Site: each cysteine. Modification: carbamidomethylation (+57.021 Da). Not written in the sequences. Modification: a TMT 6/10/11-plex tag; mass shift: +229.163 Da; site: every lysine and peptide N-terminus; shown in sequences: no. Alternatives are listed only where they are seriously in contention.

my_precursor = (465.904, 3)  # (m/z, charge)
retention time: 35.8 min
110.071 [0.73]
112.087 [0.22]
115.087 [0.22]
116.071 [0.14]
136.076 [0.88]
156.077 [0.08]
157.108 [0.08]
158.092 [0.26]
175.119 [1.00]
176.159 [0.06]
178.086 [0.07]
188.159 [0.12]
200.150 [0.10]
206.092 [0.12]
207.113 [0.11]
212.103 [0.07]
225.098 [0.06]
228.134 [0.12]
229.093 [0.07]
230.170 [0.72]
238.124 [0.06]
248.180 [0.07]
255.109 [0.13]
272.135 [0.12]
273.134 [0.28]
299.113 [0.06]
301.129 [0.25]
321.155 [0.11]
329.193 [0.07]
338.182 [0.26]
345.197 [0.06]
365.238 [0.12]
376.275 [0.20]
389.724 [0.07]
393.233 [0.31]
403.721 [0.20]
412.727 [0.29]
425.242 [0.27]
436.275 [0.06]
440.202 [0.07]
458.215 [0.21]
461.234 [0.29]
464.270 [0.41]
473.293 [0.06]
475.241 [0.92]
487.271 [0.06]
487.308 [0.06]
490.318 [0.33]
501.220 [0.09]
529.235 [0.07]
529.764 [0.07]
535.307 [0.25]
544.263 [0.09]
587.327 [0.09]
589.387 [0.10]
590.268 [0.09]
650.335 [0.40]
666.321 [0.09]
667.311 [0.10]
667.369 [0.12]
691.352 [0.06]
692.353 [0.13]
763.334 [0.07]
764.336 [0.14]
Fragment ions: {"y1 +R": 175.119, "y2 +Y": 338.182, "y3 +H": 475.241, "y3^2+": 238.124, "y4 +N[+0.9840]": 590.268, "b1 +Y": 393.233, "b2 +A": 464.270, "b3 +A": 535.307, "b4 +D": 650.335, "b5^2+ +R": 403.721, "b6^2+ +N[+0.9840]": 461.234, "b7^2+ +H": 529.764, "y1-18": 157.108, "y1-17": 158.092, "y2-17": 321.155, "y3-17": 458.215, "a1": 365.238, "a2": 436.275, "int DR": 272.135, "int HY-28": 273.134, "int HY": 301.129, "Imm-H": 110.071, "Imm-R-17": 112.087, "Imm-Y": 136.076, "intact tag": 230.170}
Proposed peptide: YAADRN[+0.9840]HYR
Match confidence: 99%
Modifications: deamidation on N6 | Molecular formula: C58[13C]4H91N18[15N]O18 | Backbone bonds with an ion: 8 of 8 | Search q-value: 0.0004 | Organism: Homo sapiens | Stretches of unproven order: none

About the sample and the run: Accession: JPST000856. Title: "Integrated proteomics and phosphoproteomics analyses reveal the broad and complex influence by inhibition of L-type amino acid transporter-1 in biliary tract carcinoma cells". The sample under study is from Homo sapiens. Conditions of this sample: strain: KKU-213; material: biliary tract cancer cells; extract: whole proteome. Cleaved with trypsin. The mass spectrometer was Q Exactive.